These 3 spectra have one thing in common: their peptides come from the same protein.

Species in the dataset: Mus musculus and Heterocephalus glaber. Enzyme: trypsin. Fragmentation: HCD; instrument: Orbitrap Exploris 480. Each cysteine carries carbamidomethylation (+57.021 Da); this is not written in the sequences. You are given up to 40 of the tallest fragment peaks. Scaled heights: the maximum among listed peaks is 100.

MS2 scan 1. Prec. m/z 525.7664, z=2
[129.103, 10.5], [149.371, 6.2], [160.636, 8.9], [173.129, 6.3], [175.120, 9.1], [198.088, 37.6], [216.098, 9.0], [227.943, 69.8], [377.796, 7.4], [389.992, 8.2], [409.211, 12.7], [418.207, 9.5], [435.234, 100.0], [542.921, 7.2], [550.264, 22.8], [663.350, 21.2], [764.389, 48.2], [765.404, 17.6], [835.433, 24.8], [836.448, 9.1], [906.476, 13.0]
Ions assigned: 175.12 y1, 435.23 y3, 550.26 y4, 663.35 y5, 764.39 y6, 835.43 y7, 906.48 y8, 216.10 b3, 418.21 y3-NH3, 409.21 y7-H2O^2, 198.09 b3-H2O
Sequence: GSAATLDPYR - almost certain

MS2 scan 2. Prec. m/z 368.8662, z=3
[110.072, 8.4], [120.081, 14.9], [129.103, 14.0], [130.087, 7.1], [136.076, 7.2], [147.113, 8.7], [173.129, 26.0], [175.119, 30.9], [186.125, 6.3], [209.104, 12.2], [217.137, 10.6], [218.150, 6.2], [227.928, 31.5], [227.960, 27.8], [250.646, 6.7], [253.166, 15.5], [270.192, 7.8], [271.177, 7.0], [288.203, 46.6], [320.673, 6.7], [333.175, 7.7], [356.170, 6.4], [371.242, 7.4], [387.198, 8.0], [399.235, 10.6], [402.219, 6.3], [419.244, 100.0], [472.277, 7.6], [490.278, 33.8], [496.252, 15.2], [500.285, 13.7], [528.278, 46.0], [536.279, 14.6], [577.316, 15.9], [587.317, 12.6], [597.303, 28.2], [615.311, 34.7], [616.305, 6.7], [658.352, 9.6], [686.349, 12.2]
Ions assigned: 175.12 y1, 288.20 y2, 419.24 y3, 490.28 y4, 577.32 y5, 496.25 y8^2, 270.19 b2, 399.24 b3, 528.28 b4, 615.31 b5, 686.35 b6, 271.18 y2-NH3, 402.22 y3-NH3, 253.17 b2-NH3, 597.30 b5-H2O, 371.24 a3, 500.29 a4, 587.32 a5, 658.35 a6
Sequence: IREESAMLR - almost certain

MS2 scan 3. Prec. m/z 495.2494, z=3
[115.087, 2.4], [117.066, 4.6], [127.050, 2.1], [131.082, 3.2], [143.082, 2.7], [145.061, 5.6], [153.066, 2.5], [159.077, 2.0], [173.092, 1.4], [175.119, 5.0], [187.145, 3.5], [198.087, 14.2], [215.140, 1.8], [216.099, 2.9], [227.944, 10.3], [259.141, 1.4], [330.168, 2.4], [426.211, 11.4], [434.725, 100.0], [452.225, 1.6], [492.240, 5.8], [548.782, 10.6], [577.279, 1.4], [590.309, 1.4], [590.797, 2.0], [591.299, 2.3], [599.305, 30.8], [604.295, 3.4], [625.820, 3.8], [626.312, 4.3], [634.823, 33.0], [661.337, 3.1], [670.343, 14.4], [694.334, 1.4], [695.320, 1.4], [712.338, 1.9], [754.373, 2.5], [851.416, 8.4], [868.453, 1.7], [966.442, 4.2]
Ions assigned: 175.12 y1, 452.23 y3, 868.45 y6, 434.73 y6^2, 492.24 y7^2, 548.78 y8^2, 599.31 y9^2, 634.82 y10^2, 670.34 y11^2, 145.06 b2, 216.10 b3, 591.30 y4-NH3, 851.42 y6-NH3, 426.21 y6-NH3^2, 966.44 y7-NH3, 590.80 y9-NH3^2, 625.82 y10-H2O^2, 626.31 y10-NH3^2, 661.34 y11-H2O^2, 127.05 b2-H2O, 198.09 b3-H2O, 117.07 a2, 115.09 int(AA-CO), 131.08 int(SA-CO), 143.08 int(AA), 159.08 int(SA), 173.09 int(AT), 187.15 int(TL-CO), 215.14 int(TL), 330.17 int(TLD), 694.33 int(PYRYN)
Sequence: GSAATLDPYRYNR - almost certain

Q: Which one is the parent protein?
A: Guanidino acid hydrolase, mitochondrial (Agmat, G5BRT0, Heterocephalus glaber).

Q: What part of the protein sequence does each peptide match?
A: IREESAMLR (85-93), GSAATLDPYR (214-223), GSAATLDPYRYNR (214-226).

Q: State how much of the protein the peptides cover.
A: 22 of the 340 residues, or 6%.